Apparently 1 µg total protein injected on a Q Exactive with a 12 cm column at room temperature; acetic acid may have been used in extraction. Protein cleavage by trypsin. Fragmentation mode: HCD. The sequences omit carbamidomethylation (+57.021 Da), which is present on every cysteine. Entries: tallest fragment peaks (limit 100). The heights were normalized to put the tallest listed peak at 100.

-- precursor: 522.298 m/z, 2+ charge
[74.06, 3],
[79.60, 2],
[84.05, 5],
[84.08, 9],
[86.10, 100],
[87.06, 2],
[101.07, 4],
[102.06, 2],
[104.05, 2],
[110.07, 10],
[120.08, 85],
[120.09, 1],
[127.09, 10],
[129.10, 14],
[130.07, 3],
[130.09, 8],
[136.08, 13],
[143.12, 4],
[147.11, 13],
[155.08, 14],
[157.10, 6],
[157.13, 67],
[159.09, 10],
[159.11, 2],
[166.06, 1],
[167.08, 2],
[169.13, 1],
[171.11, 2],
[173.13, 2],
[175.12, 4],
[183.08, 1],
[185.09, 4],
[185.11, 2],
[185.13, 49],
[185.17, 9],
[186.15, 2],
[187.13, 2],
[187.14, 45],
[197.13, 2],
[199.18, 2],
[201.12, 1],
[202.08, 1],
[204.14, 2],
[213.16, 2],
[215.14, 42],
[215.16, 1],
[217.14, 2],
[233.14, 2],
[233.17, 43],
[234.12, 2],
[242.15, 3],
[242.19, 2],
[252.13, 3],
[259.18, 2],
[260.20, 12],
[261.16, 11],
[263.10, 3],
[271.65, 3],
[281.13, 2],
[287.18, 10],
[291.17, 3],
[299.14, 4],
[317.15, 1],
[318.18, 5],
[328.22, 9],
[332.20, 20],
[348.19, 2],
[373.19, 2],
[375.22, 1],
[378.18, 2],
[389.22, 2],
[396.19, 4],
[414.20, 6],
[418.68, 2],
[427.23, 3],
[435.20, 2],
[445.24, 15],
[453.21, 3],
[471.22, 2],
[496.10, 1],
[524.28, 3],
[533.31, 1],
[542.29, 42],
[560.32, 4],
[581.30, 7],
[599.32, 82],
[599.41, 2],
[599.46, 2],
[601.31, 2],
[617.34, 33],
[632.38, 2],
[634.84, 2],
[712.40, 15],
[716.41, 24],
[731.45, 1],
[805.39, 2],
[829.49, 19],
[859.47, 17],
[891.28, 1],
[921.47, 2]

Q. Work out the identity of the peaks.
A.
147.11 y(1) +K
204.14 y(2) +G
291.17 y(3) +S
348.19 y(4) +G
445.24 y(5) +P
542.29 y(6) +P
271.65 y(6) 2+
599.32 y(7) +G
712.40 y(8) +I
859.47 y(9) +F
185.13 b(2) +AI
332.20 b(3) +F
129.10 y(1)-H2O
130.09 y(1)-NH3
427.23 y(5)-H2O
524.28 y(6)-H2O
581.30 y(7)-H2O
157.13 a(2)
127.09 internal-GP-CO
143.12 internal-IG-CO
155.08 internal-GP
171.11 internal-IG
202.08 internal-GSG
233.17 internal-IF-CO
252.13 internal-GPP
261.16 internal-IF
299.14 internal-PGSG
318.18 internal-FIG
396.19 internal-PPGSG
84.08 imm. K-NH3
86.10 imm. L/I
120.08 imm. F

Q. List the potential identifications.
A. AIFIGPPGSGK (prob. 99%)

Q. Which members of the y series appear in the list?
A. y1, y2, y3, y4, y5, y6, y7, y8 and y9.